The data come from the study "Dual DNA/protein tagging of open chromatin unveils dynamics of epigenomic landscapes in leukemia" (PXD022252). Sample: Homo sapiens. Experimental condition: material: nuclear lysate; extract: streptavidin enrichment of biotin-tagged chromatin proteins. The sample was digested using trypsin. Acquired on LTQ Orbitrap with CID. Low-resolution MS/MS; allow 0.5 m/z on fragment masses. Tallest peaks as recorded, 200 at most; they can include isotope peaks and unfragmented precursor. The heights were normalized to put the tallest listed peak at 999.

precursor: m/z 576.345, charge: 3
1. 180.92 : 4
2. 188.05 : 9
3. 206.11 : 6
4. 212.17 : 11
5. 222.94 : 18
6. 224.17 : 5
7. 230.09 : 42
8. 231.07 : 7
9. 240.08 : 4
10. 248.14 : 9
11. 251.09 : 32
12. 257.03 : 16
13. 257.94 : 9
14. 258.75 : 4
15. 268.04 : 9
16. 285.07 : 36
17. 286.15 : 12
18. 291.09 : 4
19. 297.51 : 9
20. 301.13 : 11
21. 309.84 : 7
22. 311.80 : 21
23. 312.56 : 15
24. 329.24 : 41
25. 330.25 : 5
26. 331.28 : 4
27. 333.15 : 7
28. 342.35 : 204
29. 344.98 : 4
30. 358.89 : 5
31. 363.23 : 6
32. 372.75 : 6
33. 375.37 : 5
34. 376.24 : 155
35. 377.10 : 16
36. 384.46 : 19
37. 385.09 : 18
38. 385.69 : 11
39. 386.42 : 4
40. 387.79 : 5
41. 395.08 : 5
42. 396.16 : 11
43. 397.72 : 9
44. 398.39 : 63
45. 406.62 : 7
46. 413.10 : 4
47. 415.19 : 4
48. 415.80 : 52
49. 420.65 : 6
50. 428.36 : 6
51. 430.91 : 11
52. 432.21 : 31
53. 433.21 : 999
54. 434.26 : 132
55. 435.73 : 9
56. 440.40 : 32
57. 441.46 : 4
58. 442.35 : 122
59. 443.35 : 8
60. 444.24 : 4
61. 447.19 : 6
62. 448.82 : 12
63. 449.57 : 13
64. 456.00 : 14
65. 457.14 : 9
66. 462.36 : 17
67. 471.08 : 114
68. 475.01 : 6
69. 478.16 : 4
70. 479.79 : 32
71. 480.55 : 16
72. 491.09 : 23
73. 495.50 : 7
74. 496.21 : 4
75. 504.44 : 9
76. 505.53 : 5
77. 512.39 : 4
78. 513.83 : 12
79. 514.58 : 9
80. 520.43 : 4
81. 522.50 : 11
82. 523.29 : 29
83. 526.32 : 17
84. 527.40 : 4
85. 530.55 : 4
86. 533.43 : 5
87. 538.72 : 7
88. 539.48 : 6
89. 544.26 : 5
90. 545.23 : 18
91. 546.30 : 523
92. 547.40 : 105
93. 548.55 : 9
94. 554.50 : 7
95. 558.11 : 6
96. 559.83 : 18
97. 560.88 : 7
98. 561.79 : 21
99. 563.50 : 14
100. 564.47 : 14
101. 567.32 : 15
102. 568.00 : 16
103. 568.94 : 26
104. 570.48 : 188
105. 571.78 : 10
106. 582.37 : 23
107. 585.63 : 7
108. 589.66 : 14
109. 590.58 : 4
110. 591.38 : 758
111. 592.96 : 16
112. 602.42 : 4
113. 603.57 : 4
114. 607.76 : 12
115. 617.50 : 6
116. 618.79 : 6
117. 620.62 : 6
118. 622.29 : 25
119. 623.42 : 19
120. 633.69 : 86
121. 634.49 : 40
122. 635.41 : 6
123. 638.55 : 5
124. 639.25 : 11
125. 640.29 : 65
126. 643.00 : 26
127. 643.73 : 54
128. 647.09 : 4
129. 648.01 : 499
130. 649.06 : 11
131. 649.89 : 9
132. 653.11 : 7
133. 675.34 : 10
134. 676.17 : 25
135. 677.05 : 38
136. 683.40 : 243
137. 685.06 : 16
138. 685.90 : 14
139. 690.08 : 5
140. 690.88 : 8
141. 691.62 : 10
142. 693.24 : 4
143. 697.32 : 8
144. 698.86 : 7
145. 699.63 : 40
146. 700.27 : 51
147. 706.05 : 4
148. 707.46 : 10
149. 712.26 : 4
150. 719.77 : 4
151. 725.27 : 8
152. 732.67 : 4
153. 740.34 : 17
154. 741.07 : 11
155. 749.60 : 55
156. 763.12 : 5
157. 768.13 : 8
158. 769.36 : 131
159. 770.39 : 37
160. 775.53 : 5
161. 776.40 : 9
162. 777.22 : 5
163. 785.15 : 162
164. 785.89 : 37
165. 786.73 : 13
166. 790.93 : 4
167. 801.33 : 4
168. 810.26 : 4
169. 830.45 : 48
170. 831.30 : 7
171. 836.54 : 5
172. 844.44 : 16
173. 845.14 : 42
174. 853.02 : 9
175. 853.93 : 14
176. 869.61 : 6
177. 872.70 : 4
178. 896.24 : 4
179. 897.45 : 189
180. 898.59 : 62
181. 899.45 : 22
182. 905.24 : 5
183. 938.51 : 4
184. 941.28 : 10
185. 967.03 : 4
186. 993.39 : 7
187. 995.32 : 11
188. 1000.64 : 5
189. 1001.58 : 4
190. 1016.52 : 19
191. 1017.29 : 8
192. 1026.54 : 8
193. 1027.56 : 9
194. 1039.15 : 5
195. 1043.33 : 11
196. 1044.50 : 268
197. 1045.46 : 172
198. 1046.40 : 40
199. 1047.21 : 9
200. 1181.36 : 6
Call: [+229.1629]-VLPTEQFHLGK[+229.1629] (confidence 99%)
Modifications: a TMT 6/10/11-plex tag on the N-terminus and a TMT 6/10/11-plex tag on K11 | Formula: C75[13C]8H133N17[15N]2O20 | Calculated mass: 1726.0183 Da | Share of listed intensity explained: 68% | Cleavages seen: 9 of 10 | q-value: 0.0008 | Organism: Homo sapiens | Measured neutral mass: 1726.013 Da | Specificity: one end was not made by the enzyme
Fragment ions: 329.24 -> b1, 342.35 -> y4 2+, 376.24 -> y1, 377.10 -> y1 M+1, 415.80 -> y5 2+, 433.21 -> y2, 434.26 -> y2 M+1, 442.35 -> b2, 443.35 -> b2 M+1, 479.79 -> y6 2+, 546.30 -> y3, 547.40 -> y3 M+1, 570.48 -> prec-H2O 3+, 582.37 -> b8-H2O 2+, 591.38 -> b8 2+, 622.29 -> b4-H2O, 640.29 -> b4, 648.01 -> b9 2+, 683.40 -> y4, 769.36 -> b5, 770.39 -> b5 M+1, 830.45 -> y5, 831.30 -> y5 M+1, 897.45 -> b6, 898.59 -> b6 M+1, 1044.50 -> b7, 1045.46 -> b7 M+1